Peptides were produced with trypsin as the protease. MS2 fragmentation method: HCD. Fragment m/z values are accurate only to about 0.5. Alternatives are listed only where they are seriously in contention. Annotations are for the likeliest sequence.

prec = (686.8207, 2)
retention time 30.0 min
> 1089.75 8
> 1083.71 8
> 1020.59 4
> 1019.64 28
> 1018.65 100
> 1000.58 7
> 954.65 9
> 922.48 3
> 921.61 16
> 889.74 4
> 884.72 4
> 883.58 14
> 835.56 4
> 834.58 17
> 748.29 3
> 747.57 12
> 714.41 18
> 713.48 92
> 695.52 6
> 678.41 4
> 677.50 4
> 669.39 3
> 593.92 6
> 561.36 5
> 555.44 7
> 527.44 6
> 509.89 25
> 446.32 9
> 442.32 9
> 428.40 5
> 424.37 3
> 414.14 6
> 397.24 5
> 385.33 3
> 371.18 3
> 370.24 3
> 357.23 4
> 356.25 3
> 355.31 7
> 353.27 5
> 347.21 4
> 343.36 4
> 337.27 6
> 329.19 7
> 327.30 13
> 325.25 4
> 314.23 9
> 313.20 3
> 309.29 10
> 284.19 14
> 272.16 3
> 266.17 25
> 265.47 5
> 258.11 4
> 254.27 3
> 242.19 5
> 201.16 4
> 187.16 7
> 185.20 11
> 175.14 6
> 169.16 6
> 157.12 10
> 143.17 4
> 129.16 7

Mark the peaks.
169.16	b(2)-H2O
175.14	y(1)
187.16	b(2)
266.17	b(3)-H2O
284.19	b(3)
327.30	a(4)
337.27	b(4)-H2O
347.21	y(3)
355.31	b(4)
424.37	a(5)
428.40	y(4)-H2O
446.32	y(4)
509.89	y(10)(2+)
561.36	y(5)
593.92	y(12)(2+)
747.57	y(7)
834.58	y(8)
835.56	y(8) iso1
921.61	y(9)
922.48	y(9) iso1
1000.58	y(10)-H2O
1018.65	y(10)
1019.64	y(10) iso1
1089.75	y(11)

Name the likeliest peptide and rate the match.
EGPAPSSGEDVTAR
Reliability: 99%